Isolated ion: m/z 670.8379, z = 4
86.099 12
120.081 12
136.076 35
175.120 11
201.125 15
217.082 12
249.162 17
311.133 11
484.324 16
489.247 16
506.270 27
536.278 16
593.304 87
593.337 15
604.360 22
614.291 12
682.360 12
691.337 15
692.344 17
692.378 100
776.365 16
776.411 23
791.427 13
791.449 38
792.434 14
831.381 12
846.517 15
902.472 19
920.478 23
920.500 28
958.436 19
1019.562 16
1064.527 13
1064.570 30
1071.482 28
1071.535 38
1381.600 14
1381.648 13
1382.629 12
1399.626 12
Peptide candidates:
- TDGSFVVHDIPSGSYVVEVVSPAYR	0.90
Mods: none; Source protein: Endoplasmic reticulum membrane protein complex subunit 7 (EMC7, Q9NPA0)
Explained peaks:
86.099 → imm(L/I)
120.081 → imm(F)
136.076 → imm(Y)
175.120 → y1
217.082 → b2
489.247 → y4-NH3
506.270 → y4
593.304 → y5
692.378 → y6
791.449 → y7
831.381 → b16++
902.472 → y8-H2O
920.478 → y8
958.436 → b9
1019.562 → y9
1381.648 → b14-H2O
1399.626 → b14

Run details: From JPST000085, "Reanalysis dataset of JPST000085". The sample was obtained from Homo sapiens. Conditions of this sample: strain: 585A1 induced pluripotent stem cell line; material: cells. Digestion protease: trypsin. Tandem mass spectra were obtained on TripleTOF 5600.